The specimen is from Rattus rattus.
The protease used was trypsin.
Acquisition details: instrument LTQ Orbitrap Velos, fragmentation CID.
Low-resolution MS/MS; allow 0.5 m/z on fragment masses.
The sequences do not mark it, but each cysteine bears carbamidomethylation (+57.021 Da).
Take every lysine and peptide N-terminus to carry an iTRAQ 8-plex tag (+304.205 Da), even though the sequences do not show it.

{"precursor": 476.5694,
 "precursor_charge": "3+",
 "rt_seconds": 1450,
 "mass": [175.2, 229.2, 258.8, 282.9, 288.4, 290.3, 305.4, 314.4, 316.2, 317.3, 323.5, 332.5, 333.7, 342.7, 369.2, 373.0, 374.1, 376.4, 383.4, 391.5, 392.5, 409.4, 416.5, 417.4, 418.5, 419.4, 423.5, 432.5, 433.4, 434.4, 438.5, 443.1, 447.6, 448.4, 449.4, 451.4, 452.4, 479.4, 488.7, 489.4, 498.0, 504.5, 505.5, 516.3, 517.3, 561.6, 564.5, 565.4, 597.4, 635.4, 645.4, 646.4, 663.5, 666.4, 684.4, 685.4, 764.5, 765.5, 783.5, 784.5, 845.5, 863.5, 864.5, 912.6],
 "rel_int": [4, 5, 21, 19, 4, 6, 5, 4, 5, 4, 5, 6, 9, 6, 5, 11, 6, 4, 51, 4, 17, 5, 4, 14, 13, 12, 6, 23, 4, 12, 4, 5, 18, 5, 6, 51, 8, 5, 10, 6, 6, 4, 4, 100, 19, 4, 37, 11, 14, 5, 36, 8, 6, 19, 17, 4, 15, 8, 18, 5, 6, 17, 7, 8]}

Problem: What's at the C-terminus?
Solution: R, that is, arginine.

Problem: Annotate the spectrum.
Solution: {"516.3": "y4+", "383.4": "b4-H2O++", "645.4": "y5+", "258.8": "y4++", "666.4": "b3-H2O+", "517.3": "y4+ isotope", "783.5": "b4+", "684.4": "b3+", "392.5": "b4++", "597.4": "b2+", "434.4": "b1+", "373.0": "y6++", "646.4": "y5+ isotope", "912.6": "b5+", "498.0": "y8++", "290.3": "y2+", "784.5": "b4+ isotope", "323.5": "y5++", "416.5": "y7++", "175.2": "y1+", "685.4": "b3+ isotope"}

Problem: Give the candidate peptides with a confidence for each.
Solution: EYSVEPEDR [high]

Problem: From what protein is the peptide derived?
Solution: Ribosomal oxygenase 2 (Riox2, Q8CFC1, Rattus norvegicus), residues 208 to 216 (shared; other genes: 2).

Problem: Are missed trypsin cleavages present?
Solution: There are none.

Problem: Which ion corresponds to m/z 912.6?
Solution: mz=912.6; ion=b5+; description=the first 5 residues (EYSVE), charge 1+